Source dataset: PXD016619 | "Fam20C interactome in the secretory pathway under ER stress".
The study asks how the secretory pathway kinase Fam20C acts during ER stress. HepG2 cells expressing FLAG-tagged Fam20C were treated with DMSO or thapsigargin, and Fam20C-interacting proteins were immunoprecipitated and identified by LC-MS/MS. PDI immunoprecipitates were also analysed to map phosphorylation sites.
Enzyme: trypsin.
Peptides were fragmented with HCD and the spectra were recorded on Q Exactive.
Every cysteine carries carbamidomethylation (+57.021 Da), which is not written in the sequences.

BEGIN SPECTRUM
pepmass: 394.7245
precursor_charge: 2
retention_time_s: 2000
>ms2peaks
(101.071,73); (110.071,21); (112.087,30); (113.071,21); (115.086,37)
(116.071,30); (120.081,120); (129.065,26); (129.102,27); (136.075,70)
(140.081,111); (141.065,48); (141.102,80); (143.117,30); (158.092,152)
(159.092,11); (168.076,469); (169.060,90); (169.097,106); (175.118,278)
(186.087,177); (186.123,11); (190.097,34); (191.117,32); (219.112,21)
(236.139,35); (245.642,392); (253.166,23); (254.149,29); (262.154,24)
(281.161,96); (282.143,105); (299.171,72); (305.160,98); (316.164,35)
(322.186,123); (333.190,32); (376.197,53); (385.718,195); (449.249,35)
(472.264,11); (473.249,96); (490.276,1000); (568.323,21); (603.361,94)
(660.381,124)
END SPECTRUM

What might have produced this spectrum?
QGLPAFR, probability 99%

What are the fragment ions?
| m/z | ion |
|---|---|
| 175.118 | y1 |
| 322.186 | y2 |
| 490.276 | y4 |
| 245.642 | y4++ |
| 603.361 | y5 |
| 660.381 | y6 |
| 186.087 | b2 |
| 299.171 | b3 |
| 305.160 | y2-NH3 |
| 376.197 | y3-NH3 |
| 472.264 | y4-H2O |
| 473.249 | y4-NH3 |
| 168.076 | b2-H2O |
| 169.060 | b2-NH3 |
| 281.161 | b3-H2O |
| 282.143 | b3-NH3 |
| 449.249 | b5-H2O |
| 101.071 | a1 |
| 158.092 | a2 |
| 385.718 | parent-H2O++ |
| 141.102 | internal PA-CO |
| 169.097 | internal PA |
| 191.117 | internal AF-CO |
| 219.112 | internal AF |
| 316.164 | internal PAF |
| 112.087 | Imm-R-NH3 |
| 120.081 | Imm-F |

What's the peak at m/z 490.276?
m/z 490.276, ion y4, the last 4 residues (PAFR), charge 1+.

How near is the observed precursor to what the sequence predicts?
A theoretical m/z of 394.7243 puts the error at +0.5 ppm.

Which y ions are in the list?
y1, y2, y4, y5 and y6.